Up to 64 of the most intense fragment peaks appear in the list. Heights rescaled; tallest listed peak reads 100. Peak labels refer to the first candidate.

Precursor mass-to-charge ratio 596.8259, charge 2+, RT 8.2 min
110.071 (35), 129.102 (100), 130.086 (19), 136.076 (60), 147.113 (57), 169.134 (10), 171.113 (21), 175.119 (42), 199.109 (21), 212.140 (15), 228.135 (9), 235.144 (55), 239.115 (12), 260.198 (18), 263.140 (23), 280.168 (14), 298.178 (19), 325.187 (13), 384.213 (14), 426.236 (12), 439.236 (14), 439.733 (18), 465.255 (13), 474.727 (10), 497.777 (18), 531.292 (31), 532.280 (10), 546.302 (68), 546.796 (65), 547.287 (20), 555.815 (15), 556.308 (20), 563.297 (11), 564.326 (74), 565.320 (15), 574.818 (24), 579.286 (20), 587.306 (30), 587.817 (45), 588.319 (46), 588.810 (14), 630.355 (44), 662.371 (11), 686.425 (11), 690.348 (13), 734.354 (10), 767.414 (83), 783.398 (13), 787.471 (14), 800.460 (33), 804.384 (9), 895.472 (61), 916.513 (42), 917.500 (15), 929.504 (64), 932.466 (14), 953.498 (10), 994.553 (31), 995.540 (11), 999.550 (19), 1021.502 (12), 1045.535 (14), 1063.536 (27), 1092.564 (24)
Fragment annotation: imm H at 110.07, a2 at 171.11, y1 at 175.12, b2 at 199.11, b3-H2O at 280.17, b3 at 298.18, internal-PVQ at 325.19, y6^2 at 384.21, b4 at 426.24, y7-H2O^2 at 439.24, y7-NH3^2 at 439.73, y8^2 at 497.78, y4 at 531.29, y9^2 at 546.30, b5 at 563.30, precursor-H2O^2 at 587.82, precursor-NH3^2 at 588.32, y5 at 630.36, b6 at 662.37, y6 at 767.41, y7 at 895.47, y8 at 994.55
Top hit: TPVQHVINER 99%
Chemical formula: C51H85N17O16
Monoisotopic mass: 1191.6360 Da
Error: +1.0 ppm
Order not fixed by the main ion series: I7-E9

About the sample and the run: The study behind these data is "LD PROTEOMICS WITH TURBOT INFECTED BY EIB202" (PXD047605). Origin (species): Scophthalmus maximus. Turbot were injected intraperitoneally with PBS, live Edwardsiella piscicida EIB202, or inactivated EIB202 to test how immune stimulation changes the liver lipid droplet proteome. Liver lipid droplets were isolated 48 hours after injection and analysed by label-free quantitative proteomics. Sample details: material: liver lipid droplets; time: 48 hours post-injection; treatment: PBS injection (control). Digested with trypsin. Which instrument and fragmentation? Q Exactive HF and HCD.